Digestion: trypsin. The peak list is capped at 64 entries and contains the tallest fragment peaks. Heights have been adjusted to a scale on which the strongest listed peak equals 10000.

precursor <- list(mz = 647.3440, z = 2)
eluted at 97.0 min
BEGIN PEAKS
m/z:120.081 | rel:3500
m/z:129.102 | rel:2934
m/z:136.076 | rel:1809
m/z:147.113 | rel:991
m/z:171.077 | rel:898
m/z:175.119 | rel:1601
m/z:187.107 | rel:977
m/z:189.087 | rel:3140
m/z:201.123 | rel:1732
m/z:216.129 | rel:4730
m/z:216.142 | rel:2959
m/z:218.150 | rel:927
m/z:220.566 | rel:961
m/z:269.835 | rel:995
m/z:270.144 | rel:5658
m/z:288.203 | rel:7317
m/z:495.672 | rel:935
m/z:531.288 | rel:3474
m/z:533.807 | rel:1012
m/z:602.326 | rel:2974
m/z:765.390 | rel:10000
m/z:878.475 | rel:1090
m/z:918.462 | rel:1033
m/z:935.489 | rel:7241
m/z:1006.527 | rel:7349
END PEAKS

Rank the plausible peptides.
1) TSVAGLYAAGDLR: almost certain, 99%

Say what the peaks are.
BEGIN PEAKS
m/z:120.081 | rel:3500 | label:unknown
m/z:129.102 | rel:2934 | label:unknown
m/z:136.076 | rel:1809 | label:imm. Y
m/z:147.113 | rel:991 | label:unknown
m/z:171.077 | rel:898 | label:b2-H2O
m/z:175.119 | rel:1601 | label:y1
m/z:187.107 | rel:977 | label:int(SV)
m/z:189.087 | rel:3140 | label:b2
m/z:201.123 | rel:1732 | label:unknown
m/z:216.129 | rel:4730 | label:unknown
m/z:216.142 | rel:2959 | label:unknown
m/z:218.150 | rel:927 | label:unknown
m/z:220.566 | rel:961 | label:unknown
m/z:269.835 | rel:995 | label:unknown
m/z:270.144 | rel:5658 | label:b3-H2O
m/z:288.203 | rel:7317 | label:y2
m/z:495.672 | rel:935 | label:unknown
m/z:531.288 | rel:3474 | label:y5
m/z:533.807 | rel:1012 | label:unknown
m/z:602.326 | rel:2974 | label:y6
m/z:765.390 | rel:10000 | label:y7
m/z:878.475 | rel:1090 | label:y8
m/z:918.462 | rel:1033 | label:y9-NH3
m/z:935.489 | rel:7241 | label:y9
m/z:1006.527 | rel:7349 | label:y10
END PEAKS

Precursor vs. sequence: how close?
Compared with the calculated m/z (647.3435), the error amounts to +0.8 ppm.

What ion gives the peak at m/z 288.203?
The ion at m/z 288.203 is y2, corresponding to the last 2 residues (LR), charge 1+.

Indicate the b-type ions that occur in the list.
b2.